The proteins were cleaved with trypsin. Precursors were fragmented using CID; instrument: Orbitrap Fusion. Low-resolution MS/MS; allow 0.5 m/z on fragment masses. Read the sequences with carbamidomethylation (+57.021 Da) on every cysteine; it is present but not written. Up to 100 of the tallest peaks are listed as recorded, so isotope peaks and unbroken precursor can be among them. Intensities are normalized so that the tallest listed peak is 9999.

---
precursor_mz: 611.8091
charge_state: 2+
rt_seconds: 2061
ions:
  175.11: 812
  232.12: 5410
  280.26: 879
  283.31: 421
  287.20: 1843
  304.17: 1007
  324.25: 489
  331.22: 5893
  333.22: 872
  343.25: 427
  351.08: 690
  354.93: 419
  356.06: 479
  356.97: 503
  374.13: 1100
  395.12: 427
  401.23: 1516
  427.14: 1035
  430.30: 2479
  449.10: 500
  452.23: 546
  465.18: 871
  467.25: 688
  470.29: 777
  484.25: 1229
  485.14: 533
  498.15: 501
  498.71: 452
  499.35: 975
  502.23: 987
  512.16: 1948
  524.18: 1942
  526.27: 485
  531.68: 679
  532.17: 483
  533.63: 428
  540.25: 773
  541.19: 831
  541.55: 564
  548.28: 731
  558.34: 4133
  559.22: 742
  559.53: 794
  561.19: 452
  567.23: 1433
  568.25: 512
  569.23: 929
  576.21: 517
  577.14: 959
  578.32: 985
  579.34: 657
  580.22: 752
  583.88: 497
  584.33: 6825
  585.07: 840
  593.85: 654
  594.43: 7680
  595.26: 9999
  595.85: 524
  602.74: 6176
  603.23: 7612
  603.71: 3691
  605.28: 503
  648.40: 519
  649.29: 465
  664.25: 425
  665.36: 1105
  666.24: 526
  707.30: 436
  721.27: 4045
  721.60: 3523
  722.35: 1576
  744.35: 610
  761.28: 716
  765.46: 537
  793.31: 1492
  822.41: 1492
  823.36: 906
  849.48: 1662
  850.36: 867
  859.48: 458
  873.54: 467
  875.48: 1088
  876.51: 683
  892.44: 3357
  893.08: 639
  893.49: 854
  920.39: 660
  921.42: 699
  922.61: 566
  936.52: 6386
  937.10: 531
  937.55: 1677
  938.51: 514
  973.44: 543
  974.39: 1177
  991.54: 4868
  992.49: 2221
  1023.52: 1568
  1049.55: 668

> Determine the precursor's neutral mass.
In daltons, 1221.604, from (m/z − 1.00728) × 2.

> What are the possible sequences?
TGQSQYQVVGR (confidence 99%)

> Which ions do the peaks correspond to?
175.11 y1, 232.12 y2, 287.20 b3, 331.22 y3, 374.13 b4, 430.30 y4, 484.25 b5-H2O, 502.23 b5, 558.34 y5, 559.22 y5 13C, 603.23 precursor-H2O 2+, 665.36 b6, 666.24 b6 13C, 721.27 y6, 793.31 b7, 849.48 y7, 850.36 y7 13C, 875.48 b8-NH3, 876.51 b8-NH3 13C, 892.44 b8, 936.52 y8, 973.44 b9-H2O, 974.39 b9-NH3, 991.54 b9, 992.49 b9 13C

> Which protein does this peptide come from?
60S ribosomal protein L18a (AB1Y20_003083, A0AB34JCL2), residues 18 to 28.